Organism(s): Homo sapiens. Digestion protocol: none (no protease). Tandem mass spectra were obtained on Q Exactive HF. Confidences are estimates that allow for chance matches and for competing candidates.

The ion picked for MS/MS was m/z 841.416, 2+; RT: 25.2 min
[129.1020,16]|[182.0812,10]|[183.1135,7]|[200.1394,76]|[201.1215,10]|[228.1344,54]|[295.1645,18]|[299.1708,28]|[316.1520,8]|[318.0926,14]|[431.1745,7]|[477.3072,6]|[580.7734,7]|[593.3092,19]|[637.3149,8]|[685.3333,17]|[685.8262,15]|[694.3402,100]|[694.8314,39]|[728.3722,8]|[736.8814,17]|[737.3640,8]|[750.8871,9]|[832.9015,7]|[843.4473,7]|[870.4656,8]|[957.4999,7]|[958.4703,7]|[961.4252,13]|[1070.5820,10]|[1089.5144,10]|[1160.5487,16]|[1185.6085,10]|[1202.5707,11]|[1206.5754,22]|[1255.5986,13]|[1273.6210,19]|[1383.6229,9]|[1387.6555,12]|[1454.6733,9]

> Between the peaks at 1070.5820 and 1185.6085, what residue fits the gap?
Between the peaks lies a gap of 115.0265, matching aspartate (D), for which the residue mass is 115.0269.

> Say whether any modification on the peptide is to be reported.
None to report.

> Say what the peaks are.
182.0812: y1 +Y, 295.1645: y2 +L, 228.1344: b2 +NL, 299.1708: b3 +A, 870.4656: b8, 957.4999: b9 +S, 1070.5820: b10 +L, 1185.6085: b11 +D, 593.3092: b11++, 1387.6555: b13 +SD, 694.3402: b13++, 750.8871: b14++ +L, 685.3333: b13-H2O++, 685.8262: b13-NH3++, 200.1394: a2, 832.9015: precursor-NH3++, 183.1135: int SL-H2O, 201.1215: int SL, 316.1520: int SLD, 318.0926: int DSD, 431.1745: int LDSD, 694.8314: b13++ isotope

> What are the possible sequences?
NLAKGKEESLDSDLY [high]

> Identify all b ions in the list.
b2, b3, b8, b9, b10, b11, b13 and b14.

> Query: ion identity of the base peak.
m/z 694.3402 is due to b13++, that is, the first 13 residues (NLAKGKEESLDSD), charge 2+.

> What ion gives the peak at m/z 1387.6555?
That peak, m/z 1387.6555, is b13: the first 13 residues (NLAKGKEESLDSD), charge 1+.

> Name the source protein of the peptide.
Platelet basic protein (PPBP, P02775), residues 44 to 58.